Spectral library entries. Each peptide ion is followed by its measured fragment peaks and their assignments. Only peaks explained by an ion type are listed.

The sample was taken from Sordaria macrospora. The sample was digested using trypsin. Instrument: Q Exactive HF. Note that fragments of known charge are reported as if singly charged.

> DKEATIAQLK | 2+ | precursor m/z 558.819
84.045 | 9% = imm(E-H2O)
84.082 | 32% = imm(K-NH3)
86.097 | 26% = imm(L/I)
101.072 | 8% = imm(Q)
129.103 | 100% = y1-H2O+
130.087 | 13% = y1-NH3+
147.113 | 25% = y1+
226.119 | 48% = b2-H2O+
244.130 | 25% = b2+
260.197 | 16% = y2+
355.162 | 14% = b3-H2O+
373.172 | 24% = b3+
388.256 | 9% = y3+
459.292 | 26% = y4+
572.373 | 18% = y5+
673.426 | 22% = y6+
744.464 | 42% = y7+
873.507 | 43% = y8+
1001.602 | 15% = y9+
Confidence: 0.99